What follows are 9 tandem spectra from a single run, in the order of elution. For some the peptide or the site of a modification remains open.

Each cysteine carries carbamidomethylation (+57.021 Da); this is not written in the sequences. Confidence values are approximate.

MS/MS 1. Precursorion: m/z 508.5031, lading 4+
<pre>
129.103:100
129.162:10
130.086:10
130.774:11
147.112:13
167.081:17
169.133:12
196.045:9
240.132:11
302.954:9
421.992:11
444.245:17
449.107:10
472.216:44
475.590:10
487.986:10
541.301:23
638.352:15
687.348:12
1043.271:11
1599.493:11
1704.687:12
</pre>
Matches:
  READSKPVSQKS[+79.9663]PPPAEK (prob. 0.75)
  READSKPVS[+79.9663]QKSPPPAEK (prob. 0.10)
The peaks do not settle the modification site.
Source protein: BAG family molecular chaperone regulator 3 (Bag3, Q9JLV1); Residues: 349-366; Organism: Mus musculus
What each peak is (top candidate):
147.11	y1
444.25	y4
541.30	y5
638.35	y6
472.22	b4
687.35	b6
129.10	y1-H2O
130.09	y1-NH3

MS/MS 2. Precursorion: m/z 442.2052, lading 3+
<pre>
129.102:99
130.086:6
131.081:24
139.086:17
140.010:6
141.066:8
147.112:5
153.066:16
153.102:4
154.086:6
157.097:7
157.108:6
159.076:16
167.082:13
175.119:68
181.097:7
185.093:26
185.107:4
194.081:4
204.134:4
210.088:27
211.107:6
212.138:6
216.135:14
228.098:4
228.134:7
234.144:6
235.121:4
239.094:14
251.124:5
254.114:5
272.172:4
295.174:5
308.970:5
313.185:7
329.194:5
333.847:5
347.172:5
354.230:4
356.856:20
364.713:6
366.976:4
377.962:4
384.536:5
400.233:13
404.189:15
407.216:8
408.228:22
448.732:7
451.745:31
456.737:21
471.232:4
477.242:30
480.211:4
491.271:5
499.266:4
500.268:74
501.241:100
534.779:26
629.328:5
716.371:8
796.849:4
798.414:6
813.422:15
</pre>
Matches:
  GTS[+79.9663]PSSATRPQR (prob. 0.99)
Molecular formula: C49H86N19O22P; Theoretical neutral mass: 1323.5932 Da; Mass error: +0.4 ppm; Source protein: Nuclear pore complex protein Nup93 (Nup93, Q8BJ71); Residues: 765-776; Organism: Mus musculus; Residues whose order the peaks leave open: G1-T2, T8-R9, P10-Q11
What each peak is:
175.12	y1
400.23	y3
329.19	y5++
364.71	y6++
408.23	y7++
451.75	y8++
500.27	y9++
333.85	y9+++
159.08	b2
157.11	y1-H2O
798.41	y7-NH3
491.27	y9-H2O++
534.78	y10-H3PO4++
141.07	b2-H2O
228.10	b3-H3PO4
131.08	a2

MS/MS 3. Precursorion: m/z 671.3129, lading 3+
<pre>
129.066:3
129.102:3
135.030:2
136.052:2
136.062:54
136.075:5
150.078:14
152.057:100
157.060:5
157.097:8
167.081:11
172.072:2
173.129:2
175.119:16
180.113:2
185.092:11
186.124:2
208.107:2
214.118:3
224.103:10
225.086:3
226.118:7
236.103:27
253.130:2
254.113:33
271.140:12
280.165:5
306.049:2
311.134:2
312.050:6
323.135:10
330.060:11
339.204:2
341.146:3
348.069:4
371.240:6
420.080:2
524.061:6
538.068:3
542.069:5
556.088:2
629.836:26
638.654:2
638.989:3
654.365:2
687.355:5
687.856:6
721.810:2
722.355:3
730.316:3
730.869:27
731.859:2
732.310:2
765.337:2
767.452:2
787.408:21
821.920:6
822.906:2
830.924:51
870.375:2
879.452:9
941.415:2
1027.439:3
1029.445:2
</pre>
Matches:
  SS[+79.9663]PSLSDSYSHLSGRPVR (prob. 0.70)
  S[+79.9663]SPSLSDSYSHLSGRPVR (prob. 0.20)
The peaks do not settle the modification site.
Source protein: GRB10-interacting GYF protein 1 (Gigyf1, Q99MR1); Residues: 863-880; Organism: Mus musculus
What each peak is (top candidate):
175.12	y1
371.24	y3
186.12	y3++
629.84	y11++
687.36	y12++
730.87	y13++
787.41	y14++
830.92	y15++
879.45	y16++
654.37	y6-NH3
767.45	y7-NH3
722.36	y13-NH3++
821.92	y15-H2O++
157.06	b2-H3PO4
254.11	b3-H3PO4
341.15	b4-H3PO4
638.65	precursor-H3PO4+++
136.08	Y immonium
638.99	precursor-H3PO4+++ M+1
687.86	y12++ M+1

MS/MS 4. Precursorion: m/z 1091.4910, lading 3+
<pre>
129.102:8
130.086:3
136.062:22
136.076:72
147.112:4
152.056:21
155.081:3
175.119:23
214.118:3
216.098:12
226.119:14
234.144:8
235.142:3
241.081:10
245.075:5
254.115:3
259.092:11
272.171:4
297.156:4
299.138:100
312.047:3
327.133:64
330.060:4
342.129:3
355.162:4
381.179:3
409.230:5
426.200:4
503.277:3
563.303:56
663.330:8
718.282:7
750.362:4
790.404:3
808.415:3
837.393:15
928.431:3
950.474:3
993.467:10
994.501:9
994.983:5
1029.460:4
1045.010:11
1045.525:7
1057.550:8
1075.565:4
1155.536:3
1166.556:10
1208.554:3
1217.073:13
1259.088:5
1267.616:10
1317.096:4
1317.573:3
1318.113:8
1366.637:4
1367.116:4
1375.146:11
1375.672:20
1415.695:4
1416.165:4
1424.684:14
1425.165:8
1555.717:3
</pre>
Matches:
  YYVNTTTNETTWERPSSSPGISAS[+79.9663]PGPHR (prob. 0.60)
  YYVNTTTNETTWERPSSS[+79.9663]PGISASPGPHR (prob. 0.20)
  YYVNTTTNETTWERPSSSPGIS[+79.9663]ASPGPHR (prob. 0.05)
  YYVNTTTNETTWERPSS[+79.9663]SPGISASPGPHR (prob. 0.05)
The peaks do not settle the modification site.
Source protein: Growth arrest-specific protein 7 (Gas7, F6QB26); Residues: 94-122; Organism: Mus musculus
What each peak is (top candidate):
175.12	y1
409.23	y3
563.30	y5
1155.54	y11
1367.12	y25++
327.13	b2
426.20	b3
1057.55	y11-H3PO4
1415.70	y15-H3PO4
1045.01	y20-H3PO4++
1166.56	y22-H3PO4++
1217.07	y23-H3PO4++
1375.15	y26-H3PO4++
1424.68	y27-H3PO4++
299.14	a2
155.08	PG internal
214.12	VN internal
216.10	NT internal
136.08	Y immonium

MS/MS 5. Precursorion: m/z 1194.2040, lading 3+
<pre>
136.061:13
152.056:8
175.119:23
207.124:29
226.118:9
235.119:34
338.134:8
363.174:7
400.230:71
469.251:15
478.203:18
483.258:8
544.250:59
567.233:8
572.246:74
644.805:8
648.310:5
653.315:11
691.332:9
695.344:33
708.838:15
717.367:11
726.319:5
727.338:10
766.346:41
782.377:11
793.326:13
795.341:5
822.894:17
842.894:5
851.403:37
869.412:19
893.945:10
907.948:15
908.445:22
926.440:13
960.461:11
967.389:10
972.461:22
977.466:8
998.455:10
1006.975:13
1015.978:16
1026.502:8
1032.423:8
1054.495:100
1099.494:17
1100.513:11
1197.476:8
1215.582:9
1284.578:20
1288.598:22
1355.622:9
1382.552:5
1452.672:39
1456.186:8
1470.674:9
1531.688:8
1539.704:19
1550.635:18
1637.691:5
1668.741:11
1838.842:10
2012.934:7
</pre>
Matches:
  [-17.0265]-QPEPHPGSLQPHQDLGLESPAGQTESSPES[+79.9663]PQR (prob. 0.99)
Molecular formula: C148H227N44O58P; Theoretical neutral mass: 3579.5903 Da; Mass error: -0.0 ppm; Source protein: Coiled-coil domain-containing protein 86 (Ccdc86, Q9JJ89); Residues: 165-197; Organism: Mus musculus; Residues whose order the peaks leave open: Q1-E3, P4-H5, P6-G7, S8-L9, P11-H12, P20-A21, G22-Q23, T24-E25, P28-E29, P31-Q32
What each peak is:
175.12	y1
400.23	y3
567.23	y4
793.33	y6
967.39	y8
1197.48	y10
1382.55	y12
1550.64	y14
1637.69	y15
338.13	b3
572.25	b5
726.32	b7
926.44	b9
1054.50	b10
1288.60	b12
644.81	b12++
708.84	b13++
1531.69	b14
766.35	b14++
822.89	b15++
851.40	b16++
907.95	b17++
972.46	b18++
1015.98	b19++
469.25	y4-H3PO4
695.34	y6-H3PO4
782.38	y7-H3PO4
869.41	y8-H3PO4
998.46	y9-H3PO4
1099.49	y10-H3PO4
1284.58	y12-H3PO4
1355.62	y13-H3PO4
1452.67	y14-H3PO4
1539.70	y15-H3PO4
1668.74	y16-H3PO4
1838.84	y18-H3PO4
1456.19	y28-H3PO4++
795.34	b8-H2O
842.89	b16-NH3++
2012.93	b19-H2O
1006.98	b19-H2O++
544.25	a5
1026.50	a10
207.12	PH-CO internal
226.12	QP internal
235.12	PH internal
363.17	QPH internal
478.20	PHQD internal
483.26	PGSLQ internal
648.31	PHQDLG internal
908.45	b17++ M+1

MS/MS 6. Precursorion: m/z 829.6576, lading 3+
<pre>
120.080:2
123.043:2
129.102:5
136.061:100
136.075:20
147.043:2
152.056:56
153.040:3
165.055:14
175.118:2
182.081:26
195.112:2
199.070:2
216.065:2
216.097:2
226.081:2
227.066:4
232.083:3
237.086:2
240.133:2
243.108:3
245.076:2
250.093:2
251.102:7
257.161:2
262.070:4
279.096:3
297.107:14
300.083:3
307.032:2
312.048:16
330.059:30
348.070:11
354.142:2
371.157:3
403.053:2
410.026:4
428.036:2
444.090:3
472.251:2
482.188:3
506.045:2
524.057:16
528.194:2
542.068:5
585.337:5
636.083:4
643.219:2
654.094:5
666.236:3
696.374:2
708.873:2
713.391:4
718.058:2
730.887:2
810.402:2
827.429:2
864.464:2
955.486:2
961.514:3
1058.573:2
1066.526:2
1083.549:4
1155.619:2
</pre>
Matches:
  KQSQIQNQQS[+79.9663]SDLDS[+79.9663]DVEDY (prob. 0.35)
  KQSQIQNQQSS[+79.9663]DLDS[+79.9663]DVEDY (prob. 0.25)
  KQSQIQNQQS[+79.9663]S[+79.9663]DLDSDVEDY (prob. 0.25)
The peaks do not settle the modification site.
Source protein: DNA ligase 1 (Lig1, P37913); Residues: 897-916; Organism: Mus musculus
What each peak is (top candidate):
182.08	y1
297.11	y2
257.16	b2
472.25	b4
585.34	b5
713.39	b6
827.43	b7
955.49	b8
1083.55	b9
279.10	y2-H2O
240.13	b2-NH3
120.08	b2-H2O++
696.37	b6-NH3
810.40	b7-NH3
1066.53	b9-NH3
136.08	Y immonium

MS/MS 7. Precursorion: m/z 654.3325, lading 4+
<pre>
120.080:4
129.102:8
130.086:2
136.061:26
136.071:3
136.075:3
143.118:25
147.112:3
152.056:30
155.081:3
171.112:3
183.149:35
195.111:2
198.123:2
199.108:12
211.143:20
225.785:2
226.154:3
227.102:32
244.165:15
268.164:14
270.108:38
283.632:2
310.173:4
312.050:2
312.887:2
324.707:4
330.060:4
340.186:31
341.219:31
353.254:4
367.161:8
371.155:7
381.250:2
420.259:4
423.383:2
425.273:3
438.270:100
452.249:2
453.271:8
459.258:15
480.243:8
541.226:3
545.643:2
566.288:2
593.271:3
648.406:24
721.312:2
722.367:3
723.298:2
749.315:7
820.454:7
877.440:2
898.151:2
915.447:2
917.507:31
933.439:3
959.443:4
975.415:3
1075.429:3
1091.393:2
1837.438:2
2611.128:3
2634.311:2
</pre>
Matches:
  GIPLPTGDTS[+79.9663]PEPELLPGDPLPPPK (prob. 0.75)
  GIPLPTGDT[+79.9663]SPEPELLPGDPLPPPK (prob. 0.10)
  GIPLPT[+79.9663]GDTSPEPELLPGDPLPPPK (prob. 0.05)
The peaks do not settle the modification site.
Source protein: Eukaryotic translation initiation factor 3 subunit G (Eif3g, Q9Z1D1); Residues: 33-57; Organism: Mus musculus
What each peak is (top candidate):
147.11	y1
244.17	y2
341.22	y3
438.27	y4
648.41	y6
324.71	y6++
820.45	y8
917.51	y9
459.26	y9++
171.11	b2
268.16	b3
381.25	b4
129.10	y1-H2O
130.09	y1-NH3
226.15	y2-H2O
420.26	y4-H2O
143.12	a2
353.25	a4
155.08	PG internal
183.15	IP-CO internal
195.11	PP internal
199.11	PT internal
211.14	IP internal
227.10	PE internal
270.11	PGD internal
340.19	PEL internal
367.16	PGDP internal
371.16	PTGD internal
453.27	PELL internal
480.24	PGDPL internal

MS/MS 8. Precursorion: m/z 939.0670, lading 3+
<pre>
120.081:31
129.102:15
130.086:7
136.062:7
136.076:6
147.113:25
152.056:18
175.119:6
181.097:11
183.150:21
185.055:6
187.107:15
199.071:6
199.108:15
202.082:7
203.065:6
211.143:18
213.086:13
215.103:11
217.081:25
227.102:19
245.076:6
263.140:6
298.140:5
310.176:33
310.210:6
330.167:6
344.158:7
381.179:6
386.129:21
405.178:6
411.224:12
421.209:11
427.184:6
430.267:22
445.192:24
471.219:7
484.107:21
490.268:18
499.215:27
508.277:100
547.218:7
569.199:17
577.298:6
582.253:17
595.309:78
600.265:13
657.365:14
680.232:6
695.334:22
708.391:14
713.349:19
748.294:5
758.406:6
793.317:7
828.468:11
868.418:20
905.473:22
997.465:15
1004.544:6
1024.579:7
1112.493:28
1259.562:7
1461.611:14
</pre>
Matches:
  SNS[+79.9663]DITISELDVDSFDECISPTYK (prob. 0.98)
Molecular formula: C116H180N27O50PS; Theoretical neutral mass: 2814.1831 Da; Mass error: -1.4 ppm; Source protein: Signal-induced proliferation-associated 1-like protein 1 (Sipa1l1, Q8C0T5); Residues: 174-197; Organism: Mus musculus; Residues whose order the peaks leave open: S1-N2, S3-D4, I5-V12, D13-S14
What each peak is:
147.11	y1
310.18	y2
411.22	y3
508.28	y4
595.31	y5
708.39	y6
868.42	y7
997.47	y8
1112.49	y9
1259.56	y10
1461.61	y12
202.08	b2
484.11	b4
129.10	y1-H2O
130.09	y1-NH3
490.27	y4-H2O
577.30	y5-H2O
185.06	b2-NH3
386.13	b4-H3PO4
499.22	b5-H3PO4
600.27	b6-H3PO4
680.23	b6-H2O
713.35	b7-H3PO4
793.32	b7-H2O
181.10	PT-H2O internal
187.11	DV-CO internal
199.07	SE-H2O internal
199.11	PT internal
203.07	DS internal
215.10	DV internal
217.08	SE internal
245.08	DE internal
330.17	DIT internal
445.19	SELD internal
120.08	F immonium
136.08	Y immonium

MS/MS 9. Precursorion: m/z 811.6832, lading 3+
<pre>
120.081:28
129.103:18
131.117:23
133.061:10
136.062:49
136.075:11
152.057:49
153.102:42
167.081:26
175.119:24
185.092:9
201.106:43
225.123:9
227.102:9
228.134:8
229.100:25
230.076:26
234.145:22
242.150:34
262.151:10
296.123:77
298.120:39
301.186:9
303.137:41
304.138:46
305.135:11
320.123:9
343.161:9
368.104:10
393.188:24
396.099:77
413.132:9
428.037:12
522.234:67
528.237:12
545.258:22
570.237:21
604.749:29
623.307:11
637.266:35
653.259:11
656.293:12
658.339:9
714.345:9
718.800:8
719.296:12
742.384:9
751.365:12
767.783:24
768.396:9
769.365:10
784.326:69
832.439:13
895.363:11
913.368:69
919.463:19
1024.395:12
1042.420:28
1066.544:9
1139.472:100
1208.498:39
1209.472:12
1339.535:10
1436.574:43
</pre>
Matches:
  LQTTDNLLPMS[+79.9663]PEEFDEMSR (prob. 0.99)
Molecular formula: C99H158N25O40PS2; Theoretical neutral mass: 2432.0277 Da; Mass error: +0.0 ppm; Source protein: Signal transducer and activator of transcription 1 (Stat1, P42225); Residues: 717-736; Organism: Mus musculus; Residues whose order the peaks leave open: L1-Q2, T3-L8, P9-S11
What each peak is:
175.12	y1
262.15	y2
393.19	y3
522.23	y4
637.27	y5
784.33	y6
913.37	y7
1042.42	y8
1139.47	y9
570.24	y9++
767.78	y12++
242.15	b2
895.36	y7-H2O
1024.40	y8-H2O
1208.50	y10-H3PO4
604.75	y10-H3PO4++
1339.54	y11-H3PO4
1436.57	y12-H3PO4
718.80	y12-H3PO4++
225.12	b2-NH3
656.29	b6-NH3
768.40	b7-H2O
769.37	b7-NH3
201.11	PM-CO internal
227.10	PE internal
228.13	NL internal
229.10	PM internal
230.08	DN internal
343.16	DNL internal
396.10	PMS[+79.9663] internal
120.08	F immonium
719.30	y12-H3PO4++ M+1

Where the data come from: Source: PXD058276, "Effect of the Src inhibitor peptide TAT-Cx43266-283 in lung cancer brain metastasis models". Species of origin: Mus musculus. Recorded for this sample: extract: phosphopeptides (titanium dioxide enrichment). Digestion: trypsin. Acquisition instrument: Q Exactive.